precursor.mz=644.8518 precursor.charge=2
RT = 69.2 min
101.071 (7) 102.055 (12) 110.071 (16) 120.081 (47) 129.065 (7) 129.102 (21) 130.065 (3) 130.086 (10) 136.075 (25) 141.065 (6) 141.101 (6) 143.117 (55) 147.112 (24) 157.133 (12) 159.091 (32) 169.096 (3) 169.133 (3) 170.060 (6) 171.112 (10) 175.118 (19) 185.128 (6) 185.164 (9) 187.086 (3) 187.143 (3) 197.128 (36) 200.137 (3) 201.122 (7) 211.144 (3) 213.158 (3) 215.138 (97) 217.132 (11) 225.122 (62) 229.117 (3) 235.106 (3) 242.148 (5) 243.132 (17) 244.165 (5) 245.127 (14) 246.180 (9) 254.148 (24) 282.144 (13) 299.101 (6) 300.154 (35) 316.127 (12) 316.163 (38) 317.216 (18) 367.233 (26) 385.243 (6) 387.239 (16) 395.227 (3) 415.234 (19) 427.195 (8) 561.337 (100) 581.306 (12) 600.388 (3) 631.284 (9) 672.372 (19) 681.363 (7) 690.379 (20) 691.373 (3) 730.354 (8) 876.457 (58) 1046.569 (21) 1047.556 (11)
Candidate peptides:
1) ELGIWEPFAVK (confidence 99%)
Modified residues: none | Precursor error: +2.1 ppm | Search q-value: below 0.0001 | Source protein: T-complex protein 1 subunit gamma (PHATRDRAFT_21789, B7G4D0) | Residues: 521-531 | Species: Phaeodactylum tricornutum
Matched peaks:
- 102.06: a1
- 120.08: imm. F
- 129.10: y1-18
- 130.09: y1-17
- 143.12: internal LG-28
- 147.11: y1
- 159.09: imm. W
- 171.11: internal LG
- 215.14: a2
- 217.13: internal PF-28
- 225.12: b2-18
- 243.13: b2
- 245.13: internal PF
- 246.18: y2
- 282.14: b3-18
- 300.15: b3
- 316.13: internal WE
- 316.16: internal PFA
- 317.22: y3
- 395.23: b4-18
- 415.23: internal PFAV
- 561.34: y5
- 581.31: b5-18
- 672.37: y6-18
- 690.38: y6
- 876.46: y7
- 1046.57: y9

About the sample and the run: organism=Phaeodactylum tricornutum. Conditions of this sample: material: cells. Peptides were produced with trypsin as the protease. Acquisition was done on Q Exactive Plus.